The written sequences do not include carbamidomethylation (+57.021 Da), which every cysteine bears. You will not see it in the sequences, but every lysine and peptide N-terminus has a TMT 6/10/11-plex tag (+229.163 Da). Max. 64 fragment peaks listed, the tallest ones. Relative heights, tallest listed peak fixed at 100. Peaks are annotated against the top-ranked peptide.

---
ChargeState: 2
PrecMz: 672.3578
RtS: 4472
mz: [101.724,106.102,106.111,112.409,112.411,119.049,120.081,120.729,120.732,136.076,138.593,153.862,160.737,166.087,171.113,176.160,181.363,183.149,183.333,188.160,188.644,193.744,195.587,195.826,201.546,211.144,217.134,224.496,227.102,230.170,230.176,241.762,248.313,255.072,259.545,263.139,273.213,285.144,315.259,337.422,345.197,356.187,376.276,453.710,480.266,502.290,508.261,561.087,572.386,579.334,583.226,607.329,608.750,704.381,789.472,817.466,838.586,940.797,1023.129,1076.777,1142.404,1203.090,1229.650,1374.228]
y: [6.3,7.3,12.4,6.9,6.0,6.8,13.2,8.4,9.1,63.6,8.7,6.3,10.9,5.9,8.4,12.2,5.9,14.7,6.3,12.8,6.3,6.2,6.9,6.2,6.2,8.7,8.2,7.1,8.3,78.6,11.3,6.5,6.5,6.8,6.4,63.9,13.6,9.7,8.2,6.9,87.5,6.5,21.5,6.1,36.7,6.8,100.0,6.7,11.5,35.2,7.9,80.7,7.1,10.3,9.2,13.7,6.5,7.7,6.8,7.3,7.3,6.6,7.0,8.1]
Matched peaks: 166.087: y1 +F, 263.139: y2 +P, 345.197: b1 +D, 508.261: b2 +Y, 607.329: b3 +V, 704.381: b4 +P, 817.466: b5 +L, 480.266: a2, 579.334: a3, 789.472: a5, 183.149: internal PL-CO, 211.144: internal PL, 120.081: imm. F, 136.076: imm. Y, 230.170: intact tag
ID: DYVPLYTPF (confident)
Formula: C64[13C]4H95N10[15N]O17 | Explained intensity: 61% | Backbone bonds with an ion: 7 of 8 | Taxon: Drosophila melanogaster | Cleavage: one end was not made by the enzyme | Order taken from the database: Y6-T7

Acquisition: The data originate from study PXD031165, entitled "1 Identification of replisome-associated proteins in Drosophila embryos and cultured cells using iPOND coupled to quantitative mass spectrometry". In terms of species, the sample is from Drosophila melanogaster. Recorded for this sample: material: whole embryos; time: 3-5 h after egg laying (post-MZT); extract: iPOND streptavidin pull-down of EdU-labelled nascent chromatin; multiplexed conditions: EdU pulse and thymidine chase replicates. Protein cleavage by trypsin. Fragmentation type: HCD.